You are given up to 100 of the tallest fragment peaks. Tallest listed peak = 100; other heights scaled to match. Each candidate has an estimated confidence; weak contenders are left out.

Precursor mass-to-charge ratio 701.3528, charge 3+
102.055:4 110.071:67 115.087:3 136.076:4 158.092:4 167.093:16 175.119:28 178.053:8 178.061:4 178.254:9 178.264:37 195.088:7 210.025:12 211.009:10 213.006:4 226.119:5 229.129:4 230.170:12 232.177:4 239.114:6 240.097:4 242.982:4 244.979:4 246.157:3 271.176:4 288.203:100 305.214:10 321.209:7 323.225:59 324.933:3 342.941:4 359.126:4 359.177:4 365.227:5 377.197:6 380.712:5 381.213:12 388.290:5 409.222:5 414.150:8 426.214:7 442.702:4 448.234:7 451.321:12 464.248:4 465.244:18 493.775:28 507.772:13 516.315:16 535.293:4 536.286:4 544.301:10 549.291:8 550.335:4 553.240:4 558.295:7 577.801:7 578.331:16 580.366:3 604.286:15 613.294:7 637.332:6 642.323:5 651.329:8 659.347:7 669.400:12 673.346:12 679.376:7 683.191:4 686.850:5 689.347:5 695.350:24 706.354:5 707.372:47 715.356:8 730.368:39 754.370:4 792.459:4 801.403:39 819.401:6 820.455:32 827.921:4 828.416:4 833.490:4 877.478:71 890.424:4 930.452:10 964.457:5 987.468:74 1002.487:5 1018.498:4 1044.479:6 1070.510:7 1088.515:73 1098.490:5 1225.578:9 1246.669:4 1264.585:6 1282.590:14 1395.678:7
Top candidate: (tmtpro)-C(cam)LELGHTGEAGPQAMAR (very strong)
PTMs: a TMTpro tag on the N-terminus and carbamidomethylation on C1; Calculated mass: 2101.0369 Da; Explained intensity: 61%; Bond coverage: 15 of 16; Species: Mus musculus; Residues the ladder does not order: P12-Q13
Assigned peaks: {"102.06": "Imm-E", "110.07": "Imm-H", "158.09": "y1-NH3+", "167.09": "internal GH-CO", "175.12": "y1+", "195.09": "internal GH", "226.12": "internal PQ", "229.13": "y2-NH3+", "239.11": "internal HT", "246.16": "y2+", "305.21": "cleaved tag", "377.20": "y3+", "409.22": "internal LGHT", "448.23": "y4+", "465.24": "b1+", "507.77": "b6++", "549.29": "b7-H2O++", "550.34": "a2+", "558.30": "b7++", "577.80": "b8-H2O++", "578.33": "b2+", "604.29": "y12-H2O++", "613.29": "y12++", "642.32": "b9-H2O++", "651.33": "b9++", "673.35": "y6+", "679.38": "a3+", "686.85": "b10++", "689.35": "y14-H2O++", "695.35": "p-H2O+++", "706.35": "b11-H2O++", "707.37": "b3+", "715.36": "b11++", "730.37": "y7+", "792.46": "a4+", "801.40": "y8+", "819.40": "y16++", "820.46": "b4+", "827.92": "b13++", "828.42": "b13++ 13C", "877.48": "b5+", "930.45": "y9+", "987.47": "y10+", "1070.51": "y11-H2O+", "1088.52": "y11+", "1225.58": "y12+", "1264.59": "y13-H2O+", "1282.59": "y13+", "1395.68": "y14+"}

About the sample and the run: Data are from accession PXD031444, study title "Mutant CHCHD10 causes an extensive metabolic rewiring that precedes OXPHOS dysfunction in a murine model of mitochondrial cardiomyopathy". Species: Mus musculus. The sample: material: heart. Digestion enzyme: trypsin. Measured on Orbitrap Fusion Lumos (HCD).